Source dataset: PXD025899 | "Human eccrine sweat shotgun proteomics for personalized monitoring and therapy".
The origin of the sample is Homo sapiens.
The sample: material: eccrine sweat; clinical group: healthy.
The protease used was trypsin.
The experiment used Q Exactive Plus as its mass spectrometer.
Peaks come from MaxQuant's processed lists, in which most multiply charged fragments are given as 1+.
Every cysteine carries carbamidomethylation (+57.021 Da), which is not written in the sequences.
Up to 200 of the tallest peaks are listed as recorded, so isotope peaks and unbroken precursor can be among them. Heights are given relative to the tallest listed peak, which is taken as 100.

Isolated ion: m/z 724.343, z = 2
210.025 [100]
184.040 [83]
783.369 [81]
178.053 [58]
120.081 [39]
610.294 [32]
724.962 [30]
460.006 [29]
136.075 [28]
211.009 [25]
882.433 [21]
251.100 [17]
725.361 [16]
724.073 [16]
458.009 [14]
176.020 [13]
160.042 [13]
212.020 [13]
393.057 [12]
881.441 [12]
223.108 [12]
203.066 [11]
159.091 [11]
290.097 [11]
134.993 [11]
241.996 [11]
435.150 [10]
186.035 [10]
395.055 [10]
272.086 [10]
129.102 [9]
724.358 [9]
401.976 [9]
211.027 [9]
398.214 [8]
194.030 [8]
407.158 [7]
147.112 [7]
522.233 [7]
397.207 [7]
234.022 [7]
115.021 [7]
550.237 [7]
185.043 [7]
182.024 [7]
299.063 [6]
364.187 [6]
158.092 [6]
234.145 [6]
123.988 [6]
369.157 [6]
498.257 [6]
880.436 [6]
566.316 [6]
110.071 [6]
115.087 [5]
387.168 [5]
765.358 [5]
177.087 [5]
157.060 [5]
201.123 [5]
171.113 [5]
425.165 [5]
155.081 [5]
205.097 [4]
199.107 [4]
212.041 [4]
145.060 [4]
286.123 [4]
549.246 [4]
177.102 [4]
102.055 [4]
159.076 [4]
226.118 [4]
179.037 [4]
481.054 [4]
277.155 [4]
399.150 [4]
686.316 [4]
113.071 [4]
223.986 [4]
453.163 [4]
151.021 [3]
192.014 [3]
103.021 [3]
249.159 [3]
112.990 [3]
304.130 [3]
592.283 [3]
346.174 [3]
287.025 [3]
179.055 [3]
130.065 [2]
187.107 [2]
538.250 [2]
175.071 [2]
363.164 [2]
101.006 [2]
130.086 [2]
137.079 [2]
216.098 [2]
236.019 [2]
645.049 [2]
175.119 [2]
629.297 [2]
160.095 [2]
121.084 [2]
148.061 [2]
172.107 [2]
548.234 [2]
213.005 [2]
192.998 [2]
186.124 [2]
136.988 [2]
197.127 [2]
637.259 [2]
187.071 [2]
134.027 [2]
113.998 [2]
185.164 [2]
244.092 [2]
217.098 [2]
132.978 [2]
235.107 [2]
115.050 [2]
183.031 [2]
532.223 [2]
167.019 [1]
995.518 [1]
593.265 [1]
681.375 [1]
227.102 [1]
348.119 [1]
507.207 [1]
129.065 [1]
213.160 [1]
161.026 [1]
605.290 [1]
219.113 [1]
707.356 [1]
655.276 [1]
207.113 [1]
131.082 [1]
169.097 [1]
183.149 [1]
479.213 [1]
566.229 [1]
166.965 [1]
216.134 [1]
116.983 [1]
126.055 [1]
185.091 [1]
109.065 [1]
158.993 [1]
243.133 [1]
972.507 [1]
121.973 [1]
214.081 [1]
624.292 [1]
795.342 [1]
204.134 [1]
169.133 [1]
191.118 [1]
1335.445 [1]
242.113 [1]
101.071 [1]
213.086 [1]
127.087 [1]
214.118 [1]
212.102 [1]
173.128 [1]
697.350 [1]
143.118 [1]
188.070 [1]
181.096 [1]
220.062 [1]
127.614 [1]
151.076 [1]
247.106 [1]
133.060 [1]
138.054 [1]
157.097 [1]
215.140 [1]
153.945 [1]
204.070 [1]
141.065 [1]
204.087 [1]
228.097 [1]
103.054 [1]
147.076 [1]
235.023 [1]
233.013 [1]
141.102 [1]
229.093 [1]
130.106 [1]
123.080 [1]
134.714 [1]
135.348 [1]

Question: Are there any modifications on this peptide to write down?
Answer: No modifications to list.

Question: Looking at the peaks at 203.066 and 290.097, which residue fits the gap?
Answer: The two peaks differ by 87.031; this matches serine (S), residue mass 87.032.

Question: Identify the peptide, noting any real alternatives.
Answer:
- SDSYLVPGMTYSK (secure)

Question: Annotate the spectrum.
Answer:
147.112  y1
234.145  y2
397.207  y3
498.257  y4
629.297  y5
686.316  y6
783.369  y7
882.433  y8
995.518  y9
203.066  b2
290.097  b3
453.163  b4
129.102  y1-18
130.086  y1-17
216.134  y2-18
765.358  y7-18
272.086  b3-18
435.150  b4-18
548.234  b5-18
175.071  a2
425.165  a4
286.123  internal PGM
346.174  internal SYL-18
364.187  internal SYL
387.168  internal PGMT
479.213  internal DSYL
637.259  internal PGMTYS
136.075  imm. Y
130.106  y1-18 13C
137.079  imm. Y 13C
204.070  b2 13C

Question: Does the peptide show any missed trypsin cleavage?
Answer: No, none.

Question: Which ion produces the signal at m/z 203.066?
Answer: Peak m/z 203.066 -> b2: the first 2 residues (SD), charge 1+.

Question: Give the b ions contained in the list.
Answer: b2, b3 and b4.